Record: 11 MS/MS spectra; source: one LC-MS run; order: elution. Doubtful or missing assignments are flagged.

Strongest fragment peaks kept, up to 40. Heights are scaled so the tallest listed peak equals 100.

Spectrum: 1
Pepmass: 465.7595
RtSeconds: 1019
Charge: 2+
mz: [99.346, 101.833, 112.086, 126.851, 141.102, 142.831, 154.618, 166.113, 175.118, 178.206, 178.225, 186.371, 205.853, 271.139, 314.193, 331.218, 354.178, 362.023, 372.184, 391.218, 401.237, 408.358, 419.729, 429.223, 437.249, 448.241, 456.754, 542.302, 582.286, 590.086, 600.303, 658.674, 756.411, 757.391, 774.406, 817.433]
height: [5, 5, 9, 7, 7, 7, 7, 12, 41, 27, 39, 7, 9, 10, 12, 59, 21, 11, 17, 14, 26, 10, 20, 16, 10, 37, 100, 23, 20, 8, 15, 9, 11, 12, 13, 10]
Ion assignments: none
Likeliest peptide: not identified

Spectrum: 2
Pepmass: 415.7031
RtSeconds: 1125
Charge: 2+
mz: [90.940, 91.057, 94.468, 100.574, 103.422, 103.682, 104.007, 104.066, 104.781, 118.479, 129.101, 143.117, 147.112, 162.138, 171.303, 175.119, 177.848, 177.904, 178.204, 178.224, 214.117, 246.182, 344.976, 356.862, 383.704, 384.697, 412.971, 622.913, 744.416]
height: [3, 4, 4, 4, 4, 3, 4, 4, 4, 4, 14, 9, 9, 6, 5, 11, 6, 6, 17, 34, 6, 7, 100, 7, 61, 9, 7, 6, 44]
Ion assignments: none
Likeliest peptide: unidentified

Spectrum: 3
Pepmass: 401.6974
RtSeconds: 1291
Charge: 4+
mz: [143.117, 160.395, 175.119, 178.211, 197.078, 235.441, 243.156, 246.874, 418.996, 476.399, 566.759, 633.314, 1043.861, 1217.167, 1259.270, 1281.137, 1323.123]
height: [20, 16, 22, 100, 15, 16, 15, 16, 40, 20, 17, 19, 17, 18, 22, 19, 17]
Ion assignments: none
Likeliest peptide: none found

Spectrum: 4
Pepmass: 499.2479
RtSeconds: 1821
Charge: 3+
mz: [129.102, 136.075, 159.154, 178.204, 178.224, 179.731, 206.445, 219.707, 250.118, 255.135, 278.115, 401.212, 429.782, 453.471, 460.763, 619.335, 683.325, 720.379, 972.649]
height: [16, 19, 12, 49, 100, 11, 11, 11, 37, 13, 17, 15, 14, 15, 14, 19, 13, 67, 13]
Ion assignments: none
Likeliest peptide: no reliable match

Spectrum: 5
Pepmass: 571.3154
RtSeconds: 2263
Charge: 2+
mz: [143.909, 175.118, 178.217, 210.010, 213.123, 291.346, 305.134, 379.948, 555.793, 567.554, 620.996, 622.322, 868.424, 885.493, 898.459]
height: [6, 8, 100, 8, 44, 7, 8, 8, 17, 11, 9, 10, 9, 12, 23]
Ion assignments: none
Likeliest peptide: no peptide assigned

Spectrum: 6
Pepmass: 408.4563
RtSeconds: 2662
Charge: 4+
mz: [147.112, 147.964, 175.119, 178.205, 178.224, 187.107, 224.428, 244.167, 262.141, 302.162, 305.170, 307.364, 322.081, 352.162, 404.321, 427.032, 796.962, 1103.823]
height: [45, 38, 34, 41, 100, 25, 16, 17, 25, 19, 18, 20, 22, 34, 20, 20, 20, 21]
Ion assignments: none
Likeliest peptide: none found

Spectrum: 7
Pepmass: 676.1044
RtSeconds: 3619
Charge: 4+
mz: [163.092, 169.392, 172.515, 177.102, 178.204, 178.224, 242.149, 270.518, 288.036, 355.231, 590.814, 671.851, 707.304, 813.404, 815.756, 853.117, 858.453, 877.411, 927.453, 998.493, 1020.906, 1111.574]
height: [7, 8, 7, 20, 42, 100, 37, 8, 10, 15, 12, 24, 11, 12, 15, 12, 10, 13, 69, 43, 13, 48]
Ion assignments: none
Likeliest peptide: no peptide assigned

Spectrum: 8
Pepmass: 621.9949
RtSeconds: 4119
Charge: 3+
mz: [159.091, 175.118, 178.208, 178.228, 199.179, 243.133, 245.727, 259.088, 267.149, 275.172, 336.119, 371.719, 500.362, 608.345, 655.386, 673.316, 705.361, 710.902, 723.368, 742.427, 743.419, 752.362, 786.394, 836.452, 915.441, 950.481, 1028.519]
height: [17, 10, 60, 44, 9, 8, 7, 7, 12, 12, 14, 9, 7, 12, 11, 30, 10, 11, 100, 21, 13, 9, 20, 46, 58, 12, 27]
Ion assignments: none
Likeliest peptide: no reliable match

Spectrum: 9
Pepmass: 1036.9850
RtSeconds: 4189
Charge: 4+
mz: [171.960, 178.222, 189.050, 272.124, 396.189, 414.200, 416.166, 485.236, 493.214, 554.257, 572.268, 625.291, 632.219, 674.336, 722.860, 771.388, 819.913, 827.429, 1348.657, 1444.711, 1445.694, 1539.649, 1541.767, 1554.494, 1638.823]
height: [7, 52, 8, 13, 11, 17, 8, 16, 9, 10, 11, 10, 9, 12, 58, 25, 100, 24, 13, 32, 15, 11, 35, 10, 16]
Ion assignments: none
Likeliest peptide: no reliable match

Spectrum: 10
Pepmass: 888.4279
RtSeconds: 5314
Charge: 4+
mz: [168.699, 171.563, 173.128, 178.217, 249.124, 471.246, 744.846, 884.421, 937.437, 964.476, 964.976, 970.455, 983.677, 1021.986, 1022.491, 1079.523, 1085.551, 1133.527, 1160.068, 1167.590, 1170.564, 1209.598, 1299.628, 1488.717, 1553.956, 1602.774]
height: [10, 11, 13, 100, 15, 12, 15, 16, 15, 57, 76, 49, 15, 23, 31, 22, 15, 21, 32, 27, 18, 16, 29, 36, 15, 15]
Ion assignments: none
Likeliest peptide: no confident match

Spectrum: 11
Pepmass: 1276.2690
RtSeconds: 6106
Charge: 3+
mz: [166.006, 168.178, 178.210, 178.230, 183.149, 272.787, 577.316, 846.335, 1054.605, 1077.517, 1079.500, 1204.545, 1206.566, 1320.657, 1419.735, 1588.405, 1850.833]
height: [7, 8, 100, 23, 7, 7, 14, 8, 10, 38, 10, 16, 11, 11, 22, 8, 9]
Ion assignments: none
Likeliest peptide: no peptide assigned

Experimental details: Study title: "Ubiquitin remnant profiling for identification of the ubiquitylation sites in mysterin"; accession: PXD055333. This sample is of Homo sapiens origin. The sample: strain: HEK293T; material: cells; genotype: mysterin ATPase mutant (K2426A/K2775A) overexpression; extract: K-ε-GG ubiquitin remnant peptide enrichment. Digestion: trypsin. Spectra from Orbitrap Fusion Lumos, fragmentation method HCD.